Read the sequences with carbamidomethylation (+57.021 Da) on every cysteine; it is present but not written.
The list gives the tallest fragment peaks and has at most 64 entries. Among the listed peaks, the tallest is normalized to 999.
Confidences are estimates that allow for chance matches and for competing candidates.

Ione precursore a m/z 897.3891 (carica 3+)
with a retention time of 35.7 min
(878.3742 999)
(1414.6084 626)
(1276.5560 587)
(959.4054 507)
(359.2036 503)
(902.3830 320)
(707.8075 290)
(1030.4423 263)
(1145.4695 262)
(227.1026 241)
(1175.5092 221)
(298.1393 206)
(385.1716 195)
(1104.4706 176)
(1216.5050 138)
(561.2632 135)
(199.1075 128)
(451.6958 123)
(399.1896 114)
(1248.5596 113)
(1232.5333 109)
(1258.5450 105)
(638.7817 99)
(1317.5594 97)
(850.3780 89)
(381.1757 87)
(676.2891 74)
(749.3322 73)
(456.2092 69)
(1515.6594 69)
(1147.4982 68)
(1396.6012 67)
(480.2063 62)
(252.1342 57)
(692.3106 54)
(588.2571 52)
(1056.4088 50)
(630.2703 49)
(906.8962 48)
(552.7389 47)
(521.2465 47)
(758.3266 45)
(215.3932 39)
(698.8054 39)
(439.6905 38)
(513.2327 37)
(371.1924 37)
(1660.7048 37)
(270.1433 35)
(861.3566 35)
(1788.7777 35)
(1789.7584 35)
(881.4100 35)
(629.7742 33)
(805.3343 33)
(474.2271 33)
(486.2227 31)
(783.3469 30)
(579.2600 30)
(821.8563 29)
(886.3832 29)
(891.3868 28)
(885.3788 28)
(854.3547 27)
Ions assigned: 359.2036 y3, 474.2271 y4, 561.2632 y5, 676.2891 y6, 805.3343 y7, 902.3830 y8, 451.6958 y8(2+), 959.4054 y9, 480.2063 y9(2+), 1030.4423 y10, 1145.4695 y11, 1216.5050 y12, 1317.5594 y13, 1414.6084 y14, 707.8075 y14(2+), 1515.6594 y15, 758.3266 y15(2+), 906.8962 y18(2+), 521.2465 b5, 692.3106 b7, 749.3322 b8, 878.3742 b9, 439.6905 b9(2+), 1104.4706 b11, 552.7389 b11(2+), 1175.5092 b12, 588.2571 b12(2+), 1276.5560 b13, 638.7817 b13(2+), 1660.7048 b17, 1788.7777 b19, 1396.6012 y14-H2O, 698.8054 y14-H2O(2+), 629.7742 b13-H2O(2+), 630.2703 b13-NH3(2+), 821.8563 b17-H2O(2+), 886.3832 b19-NH3(2+), 850.3780 a9, 1248.5596 a13, 891.3868 p-H2O(3+), 199.1075 internal TP, 227.1026 internal EP, 252.1342 internal ATP-H2O, 270.1433 internal ATP, 298.1393 internal PEA, 371.1924 internal ATPT, 385.1716 internal PTAD, 399.1896 internal PEAT, 456.2092 internal PTADA, 513.2327 internal PTADAG
Assignment: RGSGYGNGEPEATPTADAGPEDSDPSR
P(correct): 99%
Mods: none
Molecular formula: C108H164N34O47
Monoisotopic mass: 2689.1488 Da
Matched intensity: 92%
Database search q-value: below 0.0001
Source protein: peptidylprolyl isomerase (Esi_0058_0100, D7G4V1)
Location: 107-133
Species: Ectocarpus siliculosus
Residues whose order the peaks leave open: R1-Y5, G6-N7, P10-E11, P25-R27

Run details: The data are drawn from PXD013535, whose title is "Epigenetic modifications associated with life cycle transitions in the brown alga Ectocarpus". Sample origin: Ectocarpus siliculosus. Experimental condition: strain: Ec32; material: histones from isolated nuclei; extract: acid-extracted histones, SDS-PAGE gel band, protease digest. Enzymatic digestion was performed using trypsin. Data were collected with HCD fragmentation on Q Exactive HF-X.